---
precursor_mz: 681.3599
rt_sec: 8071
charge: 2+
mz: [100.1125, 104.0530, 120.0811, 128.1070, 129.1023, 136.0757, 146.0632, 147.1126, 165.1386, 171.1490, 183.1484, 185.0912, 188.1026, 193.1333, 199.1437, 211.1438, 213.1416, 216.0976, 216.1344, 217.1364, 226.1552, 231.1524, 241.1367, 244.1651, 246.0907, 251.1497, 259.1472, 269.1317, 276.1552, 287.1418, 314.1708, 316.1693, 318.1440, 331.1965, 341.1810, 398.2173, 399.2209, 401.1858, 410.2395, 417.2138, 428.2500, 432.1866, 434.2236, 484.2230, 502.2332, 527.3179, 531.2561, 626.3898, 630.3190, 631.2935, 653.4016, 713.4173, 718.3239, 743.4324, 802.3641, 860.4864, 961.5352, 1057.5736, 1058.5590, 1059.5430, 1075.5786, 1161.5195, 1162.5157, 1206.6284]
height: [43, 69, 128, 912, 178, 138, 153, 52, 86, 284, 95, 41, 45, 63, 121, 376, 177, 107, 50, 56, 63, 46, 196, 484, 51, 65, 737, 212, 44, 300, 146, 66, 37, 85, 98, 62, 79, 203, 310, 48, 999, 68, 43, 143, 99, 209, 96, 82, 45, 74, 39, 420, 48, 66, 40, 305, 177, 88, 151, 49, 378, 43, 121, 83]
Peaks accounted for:
* 147.1126 = y1
* 244.1651 = y2
* 331.1965 = y3
* 428.2500 = y4
* 527.3179 = y5
* 626.3898 = y6
* 713.4173 = y7
* 860.4864 = y8
* 961.5352 = y9
* 1075.5786 = y10
* 1206.6284 = y11
* 287.1418 = b2
* 401.1858 = b3
* 502.2332 = b4
* 129.1023 = y1-H2O
* 226.1552 = y2-H2O
* 314.1708 = y3-NH3
* 410.2395 = y4-H2O
* 1057.5736 = y10-H2O
* 1058.5590 = y10-NH3
* 269.1317 = b2-H2O
* 484.2230 = b4-H2O
* 631.2935 = b5-H2O
* 718.3239 = b6-H2O
* 128.1070 = a1
* 259.1472 = a2
* 171.1490 = internal VV-CO
* 185.0912 = internal PS
* 188.1026 = internal NT-CO
* 199.1437 = internal VV
* 216.0976 = internal NT
* 246.0907 = internal MN
* 104.0530 = imm. M
* 120.0811 = imm. F
First choice: (ac)-IMNTFSVVPSPK
Confidence in the match: likely
Neutral mass: 1360.705 Da

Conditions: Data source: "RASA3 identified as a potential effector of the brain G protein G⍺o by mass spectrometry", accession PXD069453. The sample was prepared from Mus musculus. Sample details: material: whole brain lysate immunoprecipitate; treatment: anti-Gαo IP, GTPγS; dose: 100 µM nucleotide; extract: gel plug in-gel tryptic digest. The digestion used trypsin. The mass spectrometer was Q Exactive Plus.